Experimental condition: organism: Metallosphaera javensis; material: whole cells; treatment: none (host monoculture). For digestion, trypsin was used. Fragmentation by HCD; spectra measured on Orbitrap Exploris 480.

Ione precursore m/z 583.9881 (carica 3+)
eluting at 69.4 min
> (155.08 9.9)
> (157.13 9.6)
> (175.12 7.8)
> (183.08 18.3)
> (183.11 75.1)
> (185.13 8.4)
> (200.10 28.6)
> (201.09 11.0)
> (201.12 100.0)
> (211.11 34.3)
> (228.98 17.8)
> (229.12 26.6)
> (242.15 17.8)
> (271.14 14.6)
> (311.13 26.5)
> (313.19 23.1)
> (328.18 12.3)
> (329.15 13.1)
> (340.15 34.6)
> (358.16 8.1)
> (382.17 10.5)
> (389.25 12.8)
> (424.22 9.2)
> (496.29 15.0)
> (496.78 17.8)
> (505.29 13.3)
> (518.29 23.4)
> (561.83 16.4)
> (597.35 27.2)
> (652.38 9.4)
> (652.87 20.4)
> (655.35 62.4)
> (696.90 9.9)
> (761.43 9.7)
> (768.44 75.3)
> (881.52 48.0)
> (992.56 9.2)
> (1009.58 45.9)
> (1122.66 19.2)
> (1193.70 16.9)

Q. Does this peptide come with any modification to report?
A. Modifications to report: none.

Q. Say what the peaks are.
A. 175.12 -> y1; 389.25 -> y3; 518.29 -> y4; 655.35 -> y5; 328.18 -> y5^2; 768.44 -> y6; 881.52 -> y7; 1009.58 -> y8; 505.29 -> y8^2; 1122.66 -> y9; 561.83 -> y9^2; 1193.70 -> y10; 597.35 -> y10^2; 696.90 -> y12^2; 761.43 -> y13^2; 229.12 -> b2; 358.16 -> b3; 992.56 -> y8-NH3; 496.29 -> y8-H2O^2; 496.78 -> y8-NH3^2; 652.38 -> y11-H2O^2; 652.87 -> y11-NH3^2; 211.11 -> b2-H2O; 340.15 -> b3-H2O; 201.12 -> a2; 157.13 -> int(AL-CO); 185.13 -> int(AL); 200.10 -> int(AQ); 201.09 -> int(EA); 242.15 -> int(LQ); 271.14 -> int(AQA); 311.13 -> int(EAQ-H2O); 313.19 -> int(QAL); 329.15 -> int(EAQ)

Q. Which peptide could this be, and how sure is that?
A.
* EVEAQALQIIHELTR 99%

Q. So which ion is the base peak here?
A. Ion: a2. m/z: 201.12. Corresponds to the first 2 residues (EV), charge 1+, minus CO.

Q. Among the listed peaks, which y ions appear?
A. y1, y3, y4, y5, y6, y7, y8, y9, y10, y12 and y13.

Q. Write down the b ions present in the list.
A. b2 and b3.